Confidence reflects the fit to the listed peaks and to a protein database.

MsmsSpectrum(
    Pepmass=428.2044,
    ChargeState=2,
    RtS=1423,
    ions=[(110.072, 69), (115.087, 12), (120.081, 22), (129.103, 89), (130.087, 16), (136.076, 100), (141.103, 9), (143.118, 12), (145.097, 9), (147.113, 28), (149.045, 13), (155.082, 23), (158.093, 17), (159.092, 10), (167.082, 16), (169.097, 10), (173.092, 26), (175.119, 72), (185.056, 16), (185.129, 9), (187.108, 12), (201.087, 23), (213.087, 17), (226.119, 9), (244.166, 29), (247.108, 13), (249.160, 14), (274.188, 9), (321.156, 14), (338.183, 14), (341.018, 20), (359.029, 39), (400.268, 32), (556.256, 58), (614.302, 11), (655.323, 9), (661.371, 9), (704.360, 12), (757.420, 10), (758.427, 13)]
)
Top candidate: EAVSMYR
Match probability: 90%
Elemental formula: C36H58N10O12S
Precursor error: -1.6 ppm
Taxon: Mus musculus
Observed mass: 854.394 Da
Interpreted peaks: 136.076 [immonium Y], 158.093 [y(1)-NH3], 173.092 [a(2)], 175.119 [y(1)], 201.087 [b(2)], 321.156 [y(2)-NH3], 338.183 [y(2)], 556.256 [y(4)], 655.323 [y(5)]

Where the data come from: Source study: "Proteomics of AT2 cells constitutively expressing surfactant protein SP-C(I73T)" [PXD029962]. Sample origin: Mus musculus. Sample conditions: strain: C57BL/6J; material: isolated lung alveolar type 2 cells; genotype: Sftpc I73T knock-in (I73T/CreERT). Enzyme used for proteolysis: trypsin. Note that the data were acquired on Q Exactive HF with HCD fragmentation.